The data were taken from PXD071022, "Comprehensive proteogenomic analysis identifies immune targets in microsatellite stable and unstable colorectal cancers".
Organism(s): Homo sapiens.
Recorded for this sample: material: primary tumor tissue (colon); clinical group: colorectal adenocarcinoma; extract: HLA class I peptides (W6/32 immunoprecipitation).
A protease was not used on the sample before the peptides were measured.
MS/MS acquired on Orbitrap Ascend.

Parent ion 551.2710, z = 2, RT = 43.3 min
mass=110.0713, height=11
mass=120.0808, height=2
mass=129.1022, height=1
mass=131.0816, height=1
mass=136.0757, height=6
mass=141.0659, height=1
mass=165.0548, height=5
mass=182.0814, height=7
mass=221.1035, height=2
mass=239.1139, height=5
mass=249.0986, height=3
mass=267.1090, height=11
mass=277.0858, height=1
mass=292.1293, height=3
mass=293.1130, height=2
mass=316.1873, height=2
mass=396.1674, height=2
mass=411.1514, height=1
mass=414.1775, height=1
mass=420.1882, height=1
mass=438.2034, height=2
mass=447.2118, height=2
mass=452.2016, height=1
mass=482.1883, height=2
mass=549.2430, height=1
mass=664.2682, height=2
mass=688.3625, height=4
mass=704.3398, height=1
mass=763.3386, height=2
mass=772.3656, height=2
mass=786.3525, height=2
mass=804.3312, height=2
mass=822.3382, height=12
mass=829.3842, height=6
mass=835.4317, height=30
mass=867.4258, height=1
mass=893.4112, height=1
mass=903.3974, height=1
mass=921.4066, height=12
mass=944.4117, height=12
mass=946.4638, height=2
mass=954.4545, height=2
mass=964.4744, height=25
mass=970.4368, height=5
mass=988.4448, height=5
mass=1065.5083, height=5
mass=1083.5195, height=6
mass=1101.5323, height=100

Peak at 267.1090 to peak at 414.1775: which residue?
Observed 147.0685, residue mass 147.0684, matched to phenylalanine (F).

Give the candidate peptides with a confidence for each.
1. HEFSREPSL	very high, 99%

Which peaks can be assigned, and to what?
y3 316.1873; y6 688.3625; y7 835.4317; y8 964.4744; b2 267.1090; b3 414.1775; b6 786.3525; b8 970.4368; y8-H2O 946.4638; b2-H2O 249.0986; b3-H2O 396.1674; a2 239.1139; parent 1101.5323; imm. H 110.0713; imm. F 120.0808
Probable co-eluting peptide: GTDGGRYDVY, 2+, precursor 551.74. Ions: y1 182.0814; y6 772.3656; b8 822.3382; y7 829.3842; b9 921.4066; y8 944.4117